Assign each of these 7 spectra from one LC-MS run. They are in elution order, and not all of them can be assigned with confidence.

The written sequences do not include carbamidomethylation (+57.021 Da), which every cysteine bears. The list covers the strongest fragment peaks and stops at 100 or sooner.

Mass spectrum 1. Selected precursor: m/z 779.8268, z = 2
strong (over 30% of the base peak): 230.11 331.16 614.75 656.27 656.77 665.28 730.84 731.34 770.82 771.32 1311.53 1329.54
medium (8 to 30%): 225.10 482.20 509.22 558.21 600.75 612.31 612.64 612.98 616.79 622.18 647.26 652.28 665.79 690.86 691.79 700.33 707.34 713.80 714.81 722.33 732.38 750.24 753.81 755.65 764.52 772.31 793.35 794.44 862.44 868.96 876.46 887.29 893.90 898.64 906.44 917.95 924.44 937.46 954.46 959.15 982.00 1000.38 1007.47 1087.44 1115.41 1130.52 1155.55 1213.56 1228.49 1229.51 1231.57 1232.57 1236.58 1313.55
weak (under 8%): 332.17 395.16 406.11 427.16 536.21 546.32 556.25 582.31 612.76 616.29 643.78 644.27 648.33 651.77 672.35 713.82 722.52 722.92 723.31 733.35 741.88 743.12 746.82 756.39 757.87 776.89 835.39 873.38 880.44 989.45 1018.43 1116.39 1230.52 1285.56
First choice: SHT(+79.97)SEGAHLDITPN (confidence 85%) / SHTS(+79.97)EGAHLDITPN (confidence 10%)
The doubt is over which residue is modified.
Chemical formula: C61H96N19O27P
Theoretical neutral mass: 1557.6461 Da
Precursor mass error: -4.5 ppm
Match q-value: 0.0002
Precursor neutral mass: 1557.639 Da
Explained peaks for the leading candidate:
b2	225.10
y2	230.11
y3	331.16
b4-H3PO4	395.16
b3	406.11
b10-H3PO4++	509.22
b10++	558.21
b11++	614.75
b12-H3PO4++	616.29
b5	622.18
b12-H2O++	656.27
b12-H2O++ isotope	656.77
b12++	665.28
y6	672.35
b13++	713.80
p-H3PO4++	730.84
b7	750.24
p-H2O++	770.82
p-NH3++	771.32
y8-H2O	862.44
y8	880.44
b8	887.29
y9	937.46
b9	1000.38
b10	1115.41
b11-H3PO4	1130.52
b11	1228.49
b12-H3PO4	1231.57
b12-H3PO4 isotope	1232.57
y12-H3PO4	1236.58
b12-H2O	1311.53
b12	1329.54

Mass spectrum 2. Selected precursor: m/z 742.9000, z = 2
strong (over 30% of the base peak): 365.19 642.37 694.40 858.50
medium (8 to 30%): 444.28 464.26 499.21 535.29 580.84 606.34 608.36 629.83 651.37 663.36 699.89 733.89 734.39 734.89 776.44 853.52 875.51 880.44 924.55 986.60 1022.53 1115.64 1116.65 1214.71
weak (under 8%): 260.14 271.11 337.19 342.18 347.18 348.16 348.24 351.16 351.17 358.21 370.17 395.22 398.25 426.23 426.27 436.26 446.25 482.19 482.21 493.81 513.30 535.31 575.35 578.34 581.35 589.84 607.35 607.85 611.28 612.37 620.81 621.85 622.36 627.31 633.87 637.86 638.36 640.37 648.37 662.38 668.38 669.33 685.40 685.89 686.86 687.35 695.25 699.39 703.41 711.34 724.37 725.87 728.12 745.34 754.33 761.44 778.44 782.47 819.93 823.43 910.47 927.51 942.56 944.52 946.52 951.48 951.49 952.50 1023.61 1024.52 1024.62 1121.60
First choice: SNS(-18.01)VEKPVSSILSR (confidence 85%) / S(-18.01)NSVEKPVSSILSR (confidence 5%)
The doubt is over which residue is modified.
Chemical formula: C63H109N19O22
Theoretical neutral mass: 1483.7995 Da
Precursor mass error: -9.4 ppm
Precursor neutral mass: 1483.785 Da
Explained peaks for the leading candidate:
b3	271.11
y3-NH3	358.21
b4	370.17
b5-NH3	482.19
y9++	493.81
b5	499.21
y5	575.35
y11++	607.85
b6	627.31
y12-NH3++	633.87
y12++	642.37
y6	662.38
y13++	699.39
b7	724.37
p-H2O++	733.89
p-NH3++	734.39
p-NH3++ isotope	734.89
y7	761.44
b8	823.43
y8	858.50
b9	910.47
y9	986.60
y10	1115.64
y10 isotope	1116.65
y11	1214.71

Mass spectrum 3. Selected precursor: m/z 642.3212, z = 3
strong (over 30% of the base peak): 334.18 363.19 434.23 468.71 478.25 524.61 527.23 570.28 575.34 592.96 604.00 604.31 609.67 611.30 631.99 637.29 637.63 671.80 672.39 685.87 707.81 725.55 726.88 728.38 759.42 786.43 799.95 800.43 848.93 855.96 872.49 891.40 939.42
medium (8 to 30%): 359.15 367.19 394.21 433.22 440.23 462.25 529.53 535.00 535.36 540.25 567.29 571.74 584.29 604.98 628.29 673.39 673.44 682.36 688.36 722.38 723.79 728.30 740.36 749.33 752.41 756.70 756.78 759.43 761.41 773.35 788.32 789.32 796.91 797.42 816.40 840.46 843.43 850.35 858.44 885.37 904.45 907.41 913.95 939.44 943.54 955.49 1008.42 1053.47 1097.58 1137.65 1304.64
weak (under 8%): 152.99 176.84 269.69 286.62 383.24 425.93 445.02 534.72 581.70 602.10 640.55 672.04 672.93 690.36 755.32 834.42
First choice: VETKYS(+79.97)PPAISPLVSEK (confidence 95%)
Chemical formula: C84H138N19O30P
Theoretical neutral mass: 1923.9595 Da
Precursor mass error: -9.2 ppm
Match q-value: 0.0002
Precursor neutral mass: 1923.942 Da
Explained peaks:
y3	363.19
b7-H3PO4++	394.21
y4	462.25
b9-H3PO4++	478.25
b9++	527.23
y5	575.34
b5-NH3	604.31
p-H3PO4+++	609.67
y6	672.39
b6-H3PO4	690.36
y7	759.42
b6	788.32
b6 isotope	789.32
y15-H3PO4++	799.95
b15-H2O++	816.40
y15++	848.93
y8	872.49
b7	885.37
y16-H2O++	904.45
y9	943.54
b9-H3PO4	955.49
b9	1053.47
y11	1137.65
y12	1304.64

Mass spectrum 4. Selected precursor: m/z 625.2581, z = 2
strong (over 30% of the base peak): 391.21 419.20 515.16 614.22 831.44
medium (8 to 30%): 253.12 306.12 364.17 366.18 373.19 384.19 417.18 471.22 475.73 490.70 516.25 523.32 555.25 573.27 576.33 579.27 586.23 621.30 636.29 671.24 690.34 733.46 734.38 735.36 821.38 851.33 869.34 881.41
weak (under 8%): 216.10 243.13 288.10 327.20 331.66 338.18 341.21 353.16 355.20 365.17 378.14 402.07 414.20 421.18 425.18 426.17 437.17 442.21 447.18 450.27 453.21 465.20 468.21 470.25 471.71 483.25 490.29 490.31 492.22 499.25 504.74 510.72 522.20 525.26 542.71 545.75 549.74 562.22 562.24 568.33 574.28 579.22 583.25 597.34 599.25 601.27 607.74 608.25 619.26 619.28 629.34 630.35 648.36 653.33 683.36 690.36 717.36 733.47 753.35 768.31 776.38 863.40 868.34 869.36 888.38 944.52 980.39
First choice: M(+15.99)S(+79.97)SLVGPTQSF (confidence 50%) / M(+15.99)SS(+79.97)LVGPTQSF (confidence 50%)
The doubt is over which residue is modified.
Precursor neutral mass: 1248.502 Da
Explained peaks for the leading candidate:
y2	253.12
internal VGPT	355.20
internal GPTQ	384.19
b3	402.07
internal PTQS	414.20
b4-H3PO4	417.18
y4-NH3	465.20
b4	515.16
b5-H3PO4	516.25
y5-NH3	562.24
b6-H3PO4	573.27
y5	579.27
a5	586.23
b5	614.22
y6-NH3	619.28
y6	636.29
b6	671.24
y7-H2O	717.36
y7	735.36
b7	768.31
b8-H2O	851.33
b8	869.34

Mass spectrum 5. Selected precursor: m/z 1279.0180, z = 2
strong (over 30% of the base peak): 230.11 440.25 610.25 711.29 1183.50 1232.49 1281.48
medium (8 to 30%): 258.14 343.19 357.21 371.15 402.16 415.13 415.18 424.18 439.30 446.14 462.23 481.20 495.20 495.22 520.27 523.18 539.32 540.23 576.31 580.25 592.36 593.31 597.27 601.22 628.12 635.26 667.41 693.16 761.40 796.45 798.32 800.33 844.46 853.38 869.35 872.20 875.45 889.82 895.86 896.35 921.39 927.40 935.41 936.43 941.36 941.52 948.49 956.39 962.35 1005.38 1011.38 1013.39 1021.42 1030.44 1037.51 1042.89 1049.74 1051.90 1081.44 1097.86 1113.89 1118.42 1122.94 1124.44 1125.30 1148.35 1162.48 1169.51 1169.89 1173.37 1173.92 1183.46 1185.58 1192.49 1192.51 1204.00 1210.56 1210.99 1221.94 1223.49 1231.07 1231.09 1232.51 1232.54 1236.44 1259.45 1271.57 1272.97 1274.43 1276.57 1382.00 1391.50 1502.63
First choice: QPSQADTGGDDS(+79.97)DEDYEKVPLPN (confidence 80%) / another sequence or form (confidence 20%)
Precursor neutral mass: 2556.021 Da
Explained peaks:
y2	230.11
y3	343.19
internal EKV	357.21
internal SQAD	402.16
b4-NH3	424.18
y4	440.25
b5-NH3	495.22
y5	539.32
b6-NH3	610.25
y6	667.41
b7-NH3	711.29
y7	796.45
y20++	1122.94
y10-H2O	1185.58

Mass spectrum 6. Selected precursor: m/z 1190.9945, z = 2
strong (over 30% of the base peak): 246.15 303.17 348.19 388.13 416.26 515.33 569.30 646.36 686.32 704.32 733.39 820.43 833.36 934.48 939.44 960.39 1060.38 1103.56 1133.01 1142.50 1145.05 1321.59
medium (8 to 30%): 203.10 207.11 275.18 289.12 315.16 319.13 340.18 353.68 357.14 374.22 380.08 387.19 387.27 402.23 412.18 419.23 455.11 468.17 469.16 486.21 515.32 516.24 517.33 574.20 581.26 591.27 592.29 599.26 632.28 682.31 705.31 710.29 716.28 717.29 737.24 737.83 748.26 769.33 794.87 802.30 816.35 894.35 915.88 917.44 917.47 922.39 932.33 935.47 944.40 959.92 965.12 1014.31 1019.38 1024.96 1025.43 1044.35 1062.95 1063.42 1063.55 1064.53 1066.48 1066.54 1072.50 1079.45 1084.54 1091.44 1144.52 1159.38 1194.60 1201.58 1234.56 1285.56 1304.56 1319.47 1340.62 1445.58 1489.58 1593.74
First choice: SFLASDT(+79.97)EEEEENSSMVLGAR (confidence 60%) / SFLAS(+79.97)DTEEEEENSSMVLGAR (confidence 40%)
The doubt is over which residue is modified.
Precursor neutral mass: 2379.974 Da
Explained peaks for the leading candidate:
a2	207.11
y2	246.15
b3	348.19
internal EEE	388.13
y4	416.26
b4	419.23
internal ASDT(+79.97)	455.11
y5	515.33
y6	646.36
b7-H3PO4	704.32
y7	733.39
b7	802.30
y8	820.43
b8-H3PO4	833.36
y9-NH3	917.44
y9	934.48
y19-H3PO4++	1024.96
b9	1060.38
b10-H3PO4	1091.44
y12-NH3	1304.56
y12	1321.59

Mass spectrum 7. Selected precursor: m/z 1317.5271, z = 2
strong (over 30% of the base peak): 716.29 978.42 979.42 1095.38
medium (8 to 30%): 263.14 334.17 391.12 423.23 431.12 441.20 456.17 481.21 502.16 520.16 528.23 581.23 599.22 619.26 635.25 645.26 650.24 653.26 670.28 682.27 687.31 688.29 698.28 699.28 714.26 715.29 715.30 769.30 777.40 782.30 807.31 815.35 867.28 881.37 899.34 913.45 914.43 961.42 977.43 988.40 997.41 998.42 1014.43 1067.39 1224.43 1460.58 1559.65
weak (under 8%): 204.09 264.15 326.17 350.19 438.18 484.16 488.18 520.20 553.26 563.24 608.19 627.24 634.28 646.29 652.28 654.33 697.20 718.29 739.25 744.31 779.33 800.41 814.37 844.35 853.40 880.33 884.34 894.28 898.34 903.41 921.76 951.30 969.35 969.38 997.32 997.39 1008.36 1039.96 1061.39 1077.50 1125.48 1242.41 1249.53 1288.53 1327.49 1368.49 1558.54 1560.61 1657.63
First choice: S(+79.97)PVDESGDEVQYGDVPVENGM(+15.99)APF (confidence 90%) / SPVDES(+79.97)GDEVQYGDVPVENGM(+15.99)APF (confidence 10%)
The doubt is over which residue is modified.
Chemical formula: C109H161N26O46PS
Theoretical neutral mass: 2633.0517 Da
Precursor mass error: -4.6 ppm
Precursor neutral mass: 2633.040 Da
Explained peaks for the leading candidate:
y2	263.14
y3	334.17
y4	481.21
b5	608.19
y6-NH3	635.25
y6	652.28
b8-H3PO4	769.30
b8	867.28
b9-H3PO4	898.34
y9	977.43
b10-H3PO4	997.41
a10	1067.39
b10	1095.38
b11-H3PO4	1125.48
b12-H3PO4	1288.53
b12-H2O	1368.49
b14-H3PO4	1460.58
b14	1558.54
b15-H3PO4	1559.65
b15	1657.63

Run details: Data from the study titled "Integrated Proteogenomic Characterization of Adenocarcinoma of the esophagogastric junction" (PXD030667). This sample is of Homo sapiens origin. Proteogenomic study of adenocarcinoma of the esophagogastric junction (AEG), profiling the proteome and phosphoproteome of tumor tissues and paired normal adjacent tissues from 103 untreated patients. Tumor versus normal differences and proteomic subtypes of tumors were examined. Proteins were cut into peptides with trypsin. Instrument = autoflex.